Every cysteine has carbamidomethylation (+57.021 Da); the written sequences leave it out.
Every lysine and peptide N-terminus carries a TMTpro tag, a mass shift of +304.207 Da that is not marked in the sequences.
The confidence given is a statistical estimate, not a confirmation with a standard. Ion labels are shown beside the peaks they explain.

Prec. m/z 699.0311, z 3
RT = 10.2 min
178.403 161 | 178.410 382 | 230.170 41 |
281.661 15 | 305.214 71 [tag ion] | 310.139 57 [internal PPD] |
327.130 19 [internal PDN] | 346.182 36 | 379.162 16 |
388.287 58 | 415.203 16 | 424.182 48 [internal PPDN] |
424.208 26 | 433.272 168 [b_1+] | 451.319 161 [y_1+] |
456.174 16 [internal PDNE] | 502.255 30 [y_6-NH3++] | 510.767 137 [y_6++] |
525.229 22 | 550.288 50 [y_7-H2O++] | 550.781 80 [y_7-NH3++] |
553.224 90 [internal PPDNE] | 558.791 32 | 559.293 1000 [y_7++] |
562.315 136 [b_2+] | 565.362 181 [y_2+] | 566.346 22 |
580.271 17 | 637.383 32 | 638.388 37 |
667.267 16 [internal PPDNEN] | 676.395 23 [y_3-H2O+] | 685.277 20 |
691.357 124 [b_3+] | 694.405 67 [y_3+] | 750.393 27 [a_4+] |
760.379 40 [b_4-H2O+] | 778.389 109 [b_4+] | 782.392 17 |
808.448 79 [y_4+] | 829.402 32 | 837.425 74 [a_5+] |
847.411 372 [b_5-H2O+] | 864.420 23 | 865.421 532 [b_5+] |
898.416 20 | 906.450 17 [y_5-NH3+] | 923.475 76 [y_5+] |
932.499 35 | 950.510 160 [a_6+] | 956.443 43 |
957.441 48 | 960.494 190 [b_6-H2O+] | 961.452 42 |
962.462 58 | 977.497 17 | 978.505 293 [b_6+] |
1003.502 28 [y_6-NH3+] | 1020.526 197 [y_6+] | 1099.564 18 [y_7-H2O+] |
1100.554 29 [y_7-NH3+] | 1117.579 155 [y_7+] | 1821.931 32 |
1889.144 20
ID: QEESSLPPDNENK (confidence 99%)
Modified residues: only the fixed ones; Elemental formula: C76[13C]14H145N19[15N]4O33; Precursor error: -0.5 ppm; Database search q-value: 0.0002; Protein match: Alpha-globin transcription factor CP2 (TFCP2, Q12800); Position in protein: 51-63; Order taken from the database: none

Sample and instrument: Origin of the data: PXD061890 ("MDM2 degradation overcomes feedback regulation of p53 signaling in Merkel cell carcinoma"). Organism: Homo sapiens. Digest: trypsin. Acquired on Orbitrap Fusion Lumos with HCD.